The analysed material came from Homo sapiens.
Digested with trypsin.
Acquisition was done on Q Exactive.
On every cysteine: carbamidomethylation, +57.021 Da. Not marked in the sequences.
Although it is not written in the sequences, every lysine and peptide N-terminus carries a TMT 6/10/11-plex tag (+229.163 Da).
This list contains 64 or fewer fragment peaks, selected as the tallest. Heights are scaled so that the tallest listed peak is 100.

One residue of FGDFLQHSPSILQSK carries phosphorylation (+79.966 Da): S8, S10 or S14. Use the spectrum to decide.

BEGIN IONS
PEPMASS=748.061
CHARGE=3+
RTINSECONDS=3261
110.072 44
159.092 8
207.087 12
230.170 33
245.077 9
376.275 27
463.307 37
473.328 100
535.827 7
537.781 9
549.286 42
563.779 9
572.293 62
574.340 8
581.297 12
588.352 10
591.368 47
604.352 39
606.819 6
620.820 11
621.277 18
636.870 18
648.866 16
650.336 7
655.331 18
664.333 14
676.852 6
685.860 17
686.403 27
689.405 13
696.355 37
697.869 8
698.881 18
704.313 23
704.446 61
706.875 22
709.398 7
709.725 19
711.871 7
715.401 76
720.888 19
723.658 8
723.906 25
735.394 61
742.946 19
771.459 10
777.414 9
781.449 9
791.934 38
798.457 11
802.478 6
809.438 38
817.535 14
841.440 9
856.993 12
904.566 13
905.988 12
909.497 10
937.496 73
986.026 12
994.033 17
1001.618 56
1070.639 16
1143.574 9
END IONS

ion(s): b8++ at 621.277, y6 at 904.566 and y7 at 1001.618 | fits: S8 | does not fit: S10. Take y3 at 591.368, y4 at 704.446 and y7 at 1001.618: this evidence fits S8 and not S14. So it is S8: FGDFLQHS[+79.9663]PSILQSK.

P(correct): 99%
Peak labels: 110.07 is immonium H | 230.17 is whole tag | 376.28 is y1 | 463.31 is y2 | 535.83 is y8-H3PO4++ | 537.78 is b7++ | 549.29 is b3 | 572.29 is b8-H3PO4++ | 574.34 is y3-NH3 | 591.37 is y3 | 604.35 is y9-H3PO4++ | 620.82 is b9-H3PO4++ | 621.28 is b8++ | 664.33 is b10-H3PO4++ | 696.36 is b4 | 704.31 is b10-H2O++ | 704.45 is y4 | 715.40 is p-H3PO4+++ | 777.41 is b12-H3PO4++ | 781.45 is a5 | 798.46 is y12-H3PO4++ | 809.44 is b5 | 817.54 is y5 | 841.44 is b13-H3PO4++ | 904.57 is y6 | 909.50 is a6 | 937.50 is b6 | 1001.62 is y7 | 1070.64 is y8-H3PO4 | 1143.57 is b8-H3PO4